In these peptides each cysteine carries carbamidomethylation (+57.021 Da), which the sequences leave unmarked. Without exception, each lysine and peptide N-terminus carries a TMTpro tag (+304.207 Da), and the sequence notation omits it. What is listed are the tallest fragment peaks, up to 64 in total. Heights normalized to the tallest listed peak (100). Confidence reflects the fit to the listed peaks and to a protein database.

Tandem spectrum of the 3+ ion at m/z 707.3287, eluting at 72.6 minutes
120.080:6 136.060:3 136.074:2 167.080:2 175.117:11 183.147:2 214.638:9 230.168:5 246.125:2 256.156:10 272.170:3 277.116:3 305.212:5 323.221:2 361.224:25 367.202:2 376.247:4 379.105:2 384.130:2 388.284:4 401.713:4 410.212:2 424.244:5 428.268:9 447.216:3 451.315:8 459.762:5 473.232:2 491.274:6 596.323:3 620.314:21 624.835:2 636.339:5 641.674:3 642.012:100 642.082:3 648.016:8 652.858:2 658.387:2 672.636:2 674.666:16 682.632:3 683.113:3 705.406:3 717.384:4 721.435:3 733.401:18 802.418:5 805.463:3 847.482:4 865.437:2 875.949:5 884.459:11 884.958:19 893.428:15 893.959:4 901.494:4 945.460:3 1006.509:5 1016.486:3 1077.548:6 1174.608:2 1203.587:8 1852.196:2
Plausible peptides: {"ADEICIAGS(+79.97)PLT(+79.97)PRR": "high, 99%"}
Mods: phosphorylation on S9 and phosphorylation on T12; Intensity explained: 41%; Bonds covered: 10 of 14; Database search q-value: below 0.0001; Precursor neutral mass: 2118.964 Da; Stretches of unproven order: G8-S9, P10-T12, P13-R14
Fragment ions:
y6-H3PO4^2+	361.224
b3	620.314
b4	733.401
prec-H3PO4^3+	674.666
b5	893.428
y1	175.117
y4-H3PO4^2+	256.156
y3	428.268
y3^2+	214.638
b9-H3PO4	1203.587
b7	1077.548
b2	491.274
tag ion	305.212
b6	1006.509
b1	376.247
a4	705.406
y8-H3PO4	945.460
y6-H3PO4	721.435
y9-H3PO4	1016.486
y8-H3PO4^2+	473.232
a5	865.437
y6^2+	410.212

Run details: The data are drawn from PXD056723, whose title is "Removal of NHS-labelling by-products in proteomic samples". The study covers Homo sapiens and Bos taurus. Proteins were cut into peptides with trypsin. Spectra were recorded on Orbitrap Ascend using HCD fragmentation.